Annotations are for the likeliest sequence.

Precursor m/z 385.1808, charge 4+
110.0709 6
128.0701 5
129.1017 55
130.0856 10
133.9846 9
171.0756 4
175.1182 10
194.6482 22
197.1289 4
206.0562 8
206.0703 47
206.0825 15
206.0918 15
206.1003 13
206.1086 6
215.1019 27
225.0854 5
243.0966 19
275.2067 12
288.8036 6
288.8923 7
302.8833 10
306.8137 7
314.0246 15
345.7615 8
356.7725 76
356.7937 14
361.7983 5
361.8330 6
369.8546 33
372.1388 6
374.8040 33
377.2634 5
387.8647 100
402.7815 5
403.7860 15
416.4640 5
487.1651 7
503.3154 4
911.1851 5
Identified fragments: {"275.2067": "y(2)", "194.6482": "y(3)++", "503.3154": "y(4)", "243.0966": "b(2)", "372.1388": "b(3)", "487.1651": "b(4)", "129.1017": "y(1)-H2O", "130.0856": "y(1)-NH3", "225.0854": "b(2)-H2O", "215.1019": "a(2)"}
Matches: {"[Delta:H(2)C(2)]-SEEDM[Oxidation]KGSEDLKK": 0.85}
Precursor error: -2.4 ppm; Share of listed intensity explained: 25%; Protein's organism: Mus musculus

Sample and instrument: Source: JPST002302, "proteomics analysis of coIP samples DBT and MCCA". Sample origin: Mus musculus. Enzyme used for proteolysis: trypsin. MS2 spectra: HCD, acquired on Q Exactive.